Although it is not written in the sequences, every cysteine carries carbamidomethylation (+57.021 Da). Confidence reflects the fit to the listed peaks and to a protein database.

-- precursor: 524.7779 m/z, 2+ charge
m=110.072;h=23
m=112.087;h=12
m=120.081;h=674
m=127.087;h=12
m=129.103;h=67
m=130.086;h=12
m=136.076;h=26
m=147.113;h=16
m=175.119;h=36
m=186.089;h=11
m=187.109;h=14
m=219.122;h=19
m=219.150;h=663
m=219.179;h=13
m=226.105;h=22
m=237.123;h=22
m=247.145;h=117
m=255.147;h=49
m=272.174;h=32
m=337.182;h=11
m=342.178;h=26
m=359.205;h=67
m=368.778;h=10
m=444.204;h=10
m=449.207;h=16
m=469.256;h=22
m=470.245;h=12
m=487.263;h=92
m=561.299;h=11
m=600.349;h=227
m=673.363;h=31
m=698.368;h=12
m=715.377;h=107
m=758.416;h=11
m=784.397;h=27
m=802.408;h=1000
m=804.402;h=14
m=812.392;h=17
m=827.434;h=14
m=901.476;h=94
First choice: FVSDLQSPR
Chance of being right: 0.99
Modifications: none
Elemental formula: C46H73N13O15
Calculated mass: 1047.5349 Da
Share of listed intensity explained: 89%
Backbone bonds with an ion: 8 of 8
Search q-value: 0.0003
Source protein: PDZ and LIM domain protein 7 isoform X8 (PDLIM7, A0ABM5FKW6)
Location: 256-264
Species: Pogona vitticeps
Precursor neutral mass: 1047.541 Da
Residues whose order the peaks leave open: none
Peak assignments:
m=110.072;h=23 unknown
m=112.087;h=12 imm(R-NH3)
m=120.081;h=674 imm(F)
m=127.087;h=12 unknown
m=129.103;h=67 unknown
m=130.086;h=12 unknown
m=136.076;h=26 unknown
m=147.113;h=16 unknown
m=175.119;h=36 y1
m=186.089;h=11 unknown
m=187.109;h=14 VS internal
m=219.122;h=19 unknown
m=219.150;h=663 a2
m=219.179;h=13 unknown
m=226.105;h=22 unknown
m=237.123;h=22 unknown
m=247.145;h=117 b2
m=255.147;h=49 y2-NH3
m=272.174;h=32 y2
m=337.182;h=11 unknown
m=342.178;h=26 y3-NH3
m=359.205;h=67 y3
m=368.778;h=10 unknown
m=444.204;h=10 unknown
m=449.207;h=16 b4
m=469.256;h=22 y4-H2O
m=470.245;h=12 unknown
m=487.263;h=92 y4
m=561.299;h=11 unknown
m=600.349;h=227 y5
m=673.363;h=31 unknown
m=698.368;h=12 unknown
m=715.377;h=107 y6
m=758.416;h=11 unknown
m=784.397;h=27 y7-H2O
m=802.408;h=1000 y7
m=804.402;h=14 unknown
m=812.392;h=17 unknown
m=827.434;h=14 unknown
m=901.476;h=94 y8

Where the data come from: Species in the dataset: Anolis carolinensis and Pogona vitticeps. Experimental condition: material: back skin. Digestion protease: trypsin. Acquisition: HCD on Orbitrap Exploris 480.